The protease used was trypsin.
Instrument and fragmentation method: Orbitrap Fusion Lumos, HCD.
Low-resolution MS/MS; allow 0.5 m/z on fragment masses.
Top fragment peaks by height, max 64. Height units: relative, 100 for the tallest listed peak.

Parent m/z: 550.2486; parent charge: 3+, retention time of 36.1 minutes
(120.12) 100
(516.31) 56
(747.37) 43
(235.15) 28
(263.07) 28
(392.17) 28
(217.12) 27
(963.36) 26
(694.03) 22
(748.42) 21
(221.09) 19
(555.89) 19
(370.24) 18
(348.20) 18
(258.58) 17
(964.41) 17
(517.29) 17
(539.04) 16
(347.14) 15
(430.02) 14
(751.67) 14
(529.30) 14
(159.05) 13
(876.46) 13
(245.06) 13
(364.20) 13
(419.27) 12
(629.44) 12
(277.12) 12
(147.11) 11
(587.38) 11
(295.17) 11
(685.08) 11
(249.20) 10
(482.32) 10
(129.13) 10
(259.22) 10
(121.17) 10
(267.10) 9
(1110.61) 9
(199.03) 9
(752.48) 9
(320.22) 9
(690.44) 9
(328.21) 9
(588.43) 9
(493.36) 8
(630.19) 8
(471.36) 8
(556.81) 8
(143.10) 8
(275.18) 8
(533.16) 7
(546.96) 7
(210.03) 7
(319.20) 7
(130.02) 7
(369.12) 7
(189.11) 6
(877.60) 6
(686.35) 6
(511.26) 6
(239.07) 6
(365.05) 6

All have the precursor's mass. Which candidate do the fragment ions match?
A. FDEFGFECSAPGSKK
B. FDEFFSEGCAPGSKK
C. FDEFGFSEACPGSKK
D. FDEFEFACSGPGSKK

Best fit: B

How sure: very high, 99%
Marked peaks: F immonium at 120.12, y1-18 at 129.13, y1 at 147.11, a2 at 235.15, b2-18 at 245.06, b2 at 263.07, y2 at 275.18, a3 at 364.20, b3 at 392.17, y4 at 419.27, b8-18^2+ at 471.36, y10^2+ at 482.32, a4 at 511.26, y5 at 516.31, y5 isotope at 517.29, y11-18^2+ at 546.96, y11^2+ at 555.89, y6 at 587.38, y12^2+ at 629.44, b5 at 686.35, y7 at 690.44, y13^2+ at 694.03, y8 at 747.37, y8 isotope at 748.42, y14^2+ or b14^2+ at 751.67, y9 at 876.46, y9 isotope at 877.60, y10 at 963.36, y10 isotope at 964.41, y11 at 1110.61